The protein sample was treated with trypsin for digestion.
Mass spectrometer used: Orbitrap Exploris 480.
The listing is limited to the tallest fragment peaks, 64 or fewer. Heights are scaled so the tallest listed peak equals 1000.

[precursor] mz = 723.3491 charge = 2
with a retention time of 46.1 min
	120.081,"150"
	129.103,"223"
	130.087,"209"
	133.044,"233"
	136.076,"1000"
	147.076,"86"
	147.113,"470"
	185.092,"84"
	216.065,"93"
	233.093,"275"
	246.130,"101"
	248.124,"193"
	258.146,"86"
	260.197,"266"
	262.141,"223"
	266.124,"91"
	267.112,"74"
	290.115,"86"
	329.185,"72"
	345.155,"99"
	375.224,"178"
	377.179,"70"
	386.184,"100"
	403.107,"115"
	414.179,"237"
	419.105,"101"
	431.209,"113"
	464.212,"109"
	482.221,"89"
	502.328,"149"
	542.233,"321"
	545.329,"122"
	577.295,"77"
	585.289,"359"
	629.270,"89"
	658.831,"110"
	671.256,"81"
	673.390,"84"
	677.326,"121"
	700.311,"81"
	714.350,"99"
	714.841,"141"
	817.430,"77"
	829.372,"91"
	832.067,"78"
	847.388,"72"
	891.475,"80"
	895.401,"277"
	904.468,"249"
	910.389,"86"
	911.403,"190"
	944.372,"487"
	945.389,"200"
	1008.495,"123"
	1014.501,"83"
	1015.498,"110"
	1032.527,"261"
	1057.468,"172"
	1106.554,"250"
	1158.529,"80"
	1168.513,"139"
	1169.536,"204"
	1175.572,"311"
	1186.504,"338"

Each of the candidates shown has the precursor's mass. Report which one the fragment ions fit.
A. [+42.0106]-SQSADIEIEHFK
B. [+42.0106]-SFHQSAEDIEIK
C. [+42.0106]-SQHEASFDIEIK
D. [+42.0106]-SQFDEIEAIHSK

B; [+42.0106]-SFHQSAEDIEIK. b and y ions with a match: 2 for A, 15 for B, 7 for C and 2 for D.

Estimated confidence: high, 99%
Annotated peaks: 120.081 imm(F), 129.103 y1-H2O, 130.087 y1-NH3, 147.113 y1, 260.197 y2, 266.124 int(HQ), 386.184 a3, 414.179 b3, 502.328 y4, 542.233 b4, 585.289 y10²⁺, 629.270 b5, 658.831 y11²⁺, 700.311 b6, 714.350 prec-H2O²⁺, 714.841 prec-NH3²⁺, 817.430 y7, 904.468 y8, 944.372 b8, 1014.501 y9-H2O, 1015.498 y9-NH3, 1032.527 y9, 1057.468 b9, 1168.513 b10-H2O, 1186.504 b10